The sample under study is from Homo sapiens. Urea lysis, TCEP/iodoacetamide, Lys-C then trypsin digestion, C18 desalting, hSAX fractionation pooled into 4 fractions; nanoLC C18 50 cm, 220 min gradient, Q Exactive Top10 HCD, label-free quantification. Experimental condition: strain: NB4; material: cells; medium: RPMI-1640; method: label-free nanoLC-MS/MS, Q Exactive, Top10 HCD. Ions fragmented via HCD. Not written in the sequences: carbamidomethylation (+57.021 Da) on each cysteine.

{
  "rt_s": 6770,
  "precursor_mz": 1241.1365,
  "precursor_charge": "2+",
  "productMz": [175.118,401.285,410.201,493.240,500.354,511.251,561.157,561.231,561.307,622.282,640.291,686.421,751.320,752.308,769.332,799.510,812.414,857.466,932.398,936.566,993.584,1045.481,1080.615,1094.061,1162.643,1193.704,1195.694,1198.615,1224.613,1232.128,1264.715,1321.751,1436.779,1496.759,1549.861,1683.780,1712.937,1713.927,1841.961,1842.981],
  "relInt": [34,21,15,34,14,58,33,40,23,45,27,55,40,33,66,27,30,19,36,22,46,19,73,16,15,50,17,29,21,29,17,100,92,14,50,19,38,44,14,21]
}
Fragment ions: y1 +R at 175.118, y3 +LI at 401.285, y4 +V at 500.354, y6 +GE at 686.421, y7 +L at 799.510, y8 +H at 936.566, y9 +G at 993.584, y10 +S at 1080.615, y11 +L at 1193.704, y12 +A at 1264.715, y13 +G at 1321.751, y14 +D at 1436.779, y15 +I at 1549.861, y16 +Y at 1712.937, y17 +E at 1841.961, b4 at 410.201, b5 +T at 511.251, b6 +E at 640.291, b7 +E at 769.332, b8 +Y at 932.398, b9 +I at 1045.481, b5-18 at 493.240, b6-18 at 622.282, b7-18 at 751.320, b7-17 at 752.308, precursor-18^2 at 1232.128, y16 iso1 at 1713.927
Interpretation: [-17.0265]-QLANTEEYIDGALSGHLGEVLIR - very strong, 99%
Mods: cyclisation to pyroglutamate on the N-terminus | Molecular formula: C109H173N29O37 | Monoisotopic mass: 2480.2547 Da | Error: +1.5 ppm | Intensity explained: 79% | Neutral mass: 2480.258 Da | Stretches of unproven order: Q1-N4, G18-E19